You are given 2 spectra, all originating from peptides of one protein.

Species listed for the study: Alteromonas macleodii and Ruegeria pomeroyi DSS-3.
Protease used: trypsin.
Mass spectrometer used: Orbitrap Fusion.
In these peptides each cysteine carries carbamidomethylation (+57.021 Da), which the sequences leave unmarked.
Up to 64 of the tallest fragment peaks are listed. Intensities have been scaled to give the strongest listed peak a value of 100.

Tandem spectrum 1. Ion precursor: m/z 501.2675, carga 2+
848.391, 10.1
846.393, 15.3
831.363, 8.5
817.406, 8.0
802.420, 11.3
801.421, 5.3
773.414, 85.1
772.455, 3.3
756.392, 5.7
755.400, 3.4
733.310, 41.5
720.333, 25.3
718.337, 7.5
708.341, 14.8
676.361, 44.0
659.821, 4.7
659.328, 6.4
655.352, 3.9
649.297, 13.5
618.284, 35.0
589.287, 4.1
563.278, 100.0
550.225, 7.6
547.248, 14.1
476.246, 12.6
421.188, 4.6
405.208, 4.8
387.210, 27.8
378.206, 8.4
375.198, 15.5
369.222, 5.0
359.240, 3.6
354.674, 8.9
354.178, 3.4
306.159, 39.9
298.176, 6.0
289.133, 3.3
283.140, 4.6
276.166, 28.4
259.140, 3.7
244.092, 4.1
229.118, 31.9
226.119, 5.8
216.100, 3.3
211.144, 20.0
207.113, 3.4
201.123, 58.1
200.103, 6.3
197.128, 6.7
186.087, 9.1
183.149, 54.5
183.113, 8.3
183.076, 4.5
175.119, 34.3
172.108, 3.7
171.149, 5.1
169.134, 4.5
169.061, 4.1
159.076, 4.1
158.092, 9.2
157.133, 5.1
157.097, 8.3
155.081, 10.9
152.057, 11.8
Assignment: VEPLSAETR
Confidence: 99%
Peaks accounted for: 158.092 [y(1)-NH3] | 159.076 [SA internal] | 175.119 [y(1)] | 183.149 [PL-CO internal] | 201.123 [a(2)] | 211.144 [PL internal] | 229.118 [b(2)] | 259.140 [y(2)-NH3] | 276.166 [y(2)] | 298.176 [a(3)] | 378.206 [y(7)-H2O++] | 387.210 [y(7)++] | 405.208 [y(3)] | 476.246 [y(4)] | 563.278 [y(5)] | 676.361 [y(6)] | 755.400 [y(7)-H2O] | 756.392 [y(7)-NH3] | 773.414 [y(7)]
Apparently also in the isolation window: GVIDAGDAER, 2+, precursor 501.75. Ions: 157.097 [b(2)] | 375.198 [y(3)] | 547.248 [y(5)] | 618.284 [y(6)] | 733.310 [y(7)] | 846.393 [y(8)]

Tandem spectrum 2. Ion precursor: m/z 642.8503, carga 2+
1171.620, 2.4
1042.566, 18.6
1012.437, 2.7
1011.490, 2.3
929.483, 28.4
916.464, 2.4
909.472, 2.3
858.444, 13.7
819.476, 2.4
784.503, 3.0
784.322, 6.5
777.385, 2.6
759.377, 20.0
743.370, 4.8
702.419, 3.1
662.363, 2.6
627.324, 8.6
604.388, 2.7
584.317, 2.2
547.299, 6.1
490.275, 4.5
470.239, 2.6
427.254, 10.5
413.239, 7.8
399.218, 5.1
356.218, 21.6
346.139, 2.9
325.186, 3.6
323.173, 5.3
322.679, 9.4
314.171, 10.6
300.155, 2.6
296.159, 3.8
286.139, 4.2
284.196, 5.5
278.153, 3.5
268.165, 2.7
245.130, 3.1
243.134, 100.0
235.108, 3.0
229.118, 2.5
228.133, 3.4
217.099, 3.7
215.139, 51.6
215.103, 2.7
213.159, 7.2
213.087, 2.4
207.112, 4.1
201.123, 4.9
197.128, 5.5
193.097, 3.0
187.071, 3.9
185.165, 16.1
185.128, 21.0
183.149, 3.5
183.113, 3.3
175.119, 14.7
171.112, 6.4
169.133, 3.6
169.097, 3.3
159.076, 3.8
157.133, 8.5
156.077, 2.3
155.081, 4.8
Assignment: IEIAVDPGPAFR
Confidence: 99%
Peaks accounted for: 155.081 [PG internal] | 157.133 [IA-CO internal] | 169.097 [PA internal] | 171.112 [AV internal] | 175.119 [y(1)] | 185.128 [IA internal] | 213.087 [DP internal] | 215.103 [VD internal] | 215.139 [a(2)] | 243.134 [b(2)] | 284.196 [IAV internal] | 286.139 [AVD internal] | 296.159 [EIA-H2O internal] | 314.171 [EIA internal] | 322.679 [y(6)++] | 323.173 [PGPA internal] | 356.218 [b(3)] | 413.239 [EIAV internal] | 427.254 [b(4)] | 470.239 [PGPAF internal] | 490.275 [y(4)] | 547.299 [y(5)] | 627.324 [y(6)-NH3] | 759.377 [y(7)] | 858.444 [y(8)] | 929.483 [y(9)] | 1042.566 [y(10)]

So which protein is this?
Outer membrane protein, OMP85 family (SPO0868, Q5LV34, Ruegeria pomeroyi).

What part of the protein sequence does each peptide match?
IEIAVDPGPAFR (115-126), VEPLSAETR (132-140).

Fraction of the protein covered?
21 of 601 residues (3%).